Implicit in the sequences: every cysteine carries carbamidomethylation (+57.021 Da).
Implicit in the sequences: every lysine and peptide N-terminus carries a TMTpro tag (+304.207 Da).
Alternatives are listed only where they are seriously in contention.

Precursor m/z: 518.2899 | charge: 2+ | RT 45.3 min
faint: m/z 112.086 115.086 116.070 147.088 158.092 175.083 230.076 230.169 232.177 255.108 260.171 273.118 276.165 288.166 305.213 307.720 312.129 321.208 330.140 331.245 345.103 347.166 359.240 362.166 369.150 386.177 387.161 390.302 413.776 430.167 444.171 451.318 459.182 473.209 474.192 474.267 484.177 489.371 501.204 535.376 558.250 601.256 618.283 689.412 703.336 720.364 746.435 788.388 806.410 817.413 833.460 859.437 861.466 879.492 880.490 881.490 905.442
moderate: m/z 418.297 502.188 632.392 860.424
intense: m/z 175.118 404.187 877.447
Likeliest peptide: LP[+15.9949]AGSDR
Confidence: speculative
Peaks accounted for: Imm-R-NH3 at 112.09; y_1-NH3 at 158.09; y_1 at 175.12; y_2-NH3 at 273.12; cleaved tag at 305.21; a_1 at 390.30; b_1 at 418.30; y_6-NH3 at 601.26; y_6 at 618.28; b_5 at 746.44; b_6 at 861.47

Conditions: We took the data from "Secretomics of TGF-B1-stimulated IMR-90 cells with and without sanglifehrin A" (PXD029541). Source species: Homo sapiens. The sample: strain: IMR-90; material: lung fibroblast culture supernatant (secretome); method: TMT multiplexed, Orbitrap Fusion Lumos; extract: tryptic peptides. Digestion was done with trypsin.